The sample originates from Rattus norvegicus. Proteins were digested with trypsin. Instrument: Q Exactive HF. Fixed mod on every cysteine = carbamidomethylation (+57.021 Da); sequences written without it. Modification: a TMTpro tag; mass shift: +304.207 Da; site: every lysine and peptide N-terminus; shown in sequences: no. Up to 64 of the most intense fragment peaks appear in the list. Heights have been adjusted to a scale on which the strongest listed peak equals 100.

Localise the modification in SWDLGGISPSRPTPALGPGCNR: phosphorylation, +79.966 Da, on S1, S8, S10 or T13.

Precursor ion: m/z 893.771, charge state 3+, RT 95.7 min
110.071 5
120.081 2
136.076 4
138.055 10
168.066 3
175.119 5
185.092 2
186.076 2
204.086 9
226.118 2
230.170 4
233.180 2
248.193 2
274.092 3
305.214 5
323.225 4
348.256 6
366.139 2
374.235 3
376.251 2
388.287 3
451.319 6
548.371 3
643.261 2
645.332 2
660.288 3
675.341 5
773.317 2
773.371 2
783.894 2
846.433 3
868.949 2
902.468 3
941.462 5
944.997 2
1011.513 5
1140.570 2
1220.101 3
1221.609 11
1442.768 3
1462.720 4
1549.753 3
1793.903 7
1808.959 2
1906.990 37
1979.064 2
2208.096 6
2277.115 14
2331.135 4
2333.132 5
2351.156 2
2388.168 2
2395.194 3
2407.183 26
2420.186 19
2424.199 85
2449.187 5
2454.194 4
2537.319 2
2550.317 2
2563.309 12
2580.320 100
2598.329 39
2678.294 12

Checked against y18 at 1793.903, y19 at 1906.990 and y21 at 2208.096: S1 fits, no fit for S8. y18 at 1793.903, y19 at 1906.990 and y21 at 2208.096 will fit S1 but will not fit S10. There is a fit between y18 at 1793.903, y19 at 1906.990 and y21 at 2208.096 and S1, and none between y18 at 1793.903, y19 at 1906.990 and y21 at 2208.096 and T13. The site is S1, and the peptide is written S[+79.9663]WDLGGISPSRPTPALGPGCNR.

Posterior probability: 99%
Peak assignments:
1906.990 y19
1793.903 y18
2208.096 y21
175.119 y1
675.341 b3-H3PO4
305.214 intact tag
1011.513 y20^2+
941.462 y9
1462.720 y14-NH3
902.468 b6-H3PO4
660.288 y6
1442.768 b11-H3PO4
1549.753 y15-NH3
1979.064 b17-H3PO4
783.894 y15^2+
944.997 y19-H2O^2+
643.261 y6-NH3
868.949 y17^2+
773.371 y7
1808.959 b15-H3PO4
773.317 b3